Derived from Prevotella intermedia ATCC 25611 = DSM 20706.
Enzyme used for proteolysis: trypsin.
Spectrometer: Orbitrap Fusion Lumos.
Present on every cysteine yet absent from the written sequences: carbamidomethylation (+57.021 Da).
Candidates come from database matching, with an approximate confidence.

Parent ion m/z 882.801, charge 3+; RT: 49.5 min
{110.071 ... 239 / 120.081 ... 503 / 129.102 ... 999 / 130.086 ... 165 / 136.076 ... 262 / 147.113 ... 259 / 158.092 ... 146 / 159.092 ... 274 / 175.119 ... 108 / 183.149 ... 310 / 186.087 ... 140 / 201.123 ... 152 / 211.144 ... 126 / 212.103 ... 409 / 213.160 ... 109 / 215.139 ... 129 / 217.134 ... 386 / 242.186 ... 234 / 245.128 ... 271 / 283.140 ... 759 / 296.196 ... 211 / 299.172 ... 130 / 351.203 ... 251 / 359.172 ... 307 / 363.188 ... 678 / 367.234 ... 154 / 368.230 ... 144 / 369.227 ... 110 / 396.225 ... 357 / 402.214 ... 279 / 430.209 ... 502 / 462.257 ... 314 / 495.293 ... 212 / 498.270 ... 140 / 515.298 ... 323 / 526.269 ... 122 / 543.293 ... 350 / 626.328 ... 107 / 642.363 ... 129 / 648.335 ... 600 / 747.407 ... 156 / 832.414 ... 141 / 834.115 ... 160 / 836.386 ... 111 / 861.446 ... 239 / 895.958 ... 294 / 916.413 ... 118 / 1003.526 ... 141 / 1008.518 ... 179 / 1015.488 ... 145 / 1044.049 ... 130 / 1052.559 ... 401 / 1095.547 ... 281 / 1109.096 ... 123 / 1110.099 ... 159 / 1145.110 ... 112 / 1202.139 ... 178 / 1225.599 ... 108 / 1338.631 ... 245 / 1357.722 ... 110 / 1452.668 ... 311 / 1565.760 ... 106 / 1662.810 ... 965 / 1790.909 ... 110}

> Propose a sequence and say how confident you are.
{"FPNAIVTIKPINGGESFNVWVSEK": "99%"}

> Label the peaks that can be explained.
129.10 → y(1)-H2O+
1662.81 → y(15)+
283.14 → internal-PNA
363.19 → y(3)+
648.34 → y(5)+
120.08 → immonium F
430.21 → b(4)+
212.10 → internal-PN
1052.56 → y(19)++
217.13 → a(2)+
396.23 → internal-PNAI
543.29 → b(5)+
515.30 → a(5)+
462.26 → y(4)+
1452.67 → y(13)+
183.15 → internal-PI-CO
359.17 → b(3)+
895.96 → y(16)++
1095.55 → y(9)+
402.21 → a(4)+
159.09 → immonium W
245.13 → b(2)+
147.11 → y(1)+
1338.63 → y(12)+
861.45 → y(7)+
242.19 → internal-IK
495.29 → internal-PNAIV
1008.52 → y(8)+
130.09 → y(1)-NH3+
747.41 → y(6)+
201.12 → internal-VT
158.09 → internal-NA-CO
186.09 → internal-NA
299.17 → internal-NAI
1044.05 → y(19)-NH3++
215.14 → internal-TI
642.36 → b(6)+
211.14 → internal-PI
1109.10 → y(20)++
526.27 → b(5)-NH3+
1790.91 → y(16)+
213.16 → internal-IV
1565.76 → y(14)+

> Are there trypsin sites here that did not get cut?
None present.

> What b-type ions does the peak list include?
b2, b3, b4, b5 and b6.

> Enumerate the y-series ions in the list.
y1, y3, y4, y5, y6, y7, y8, y9, y12, y13, y14, y15, y16, y19 and y20.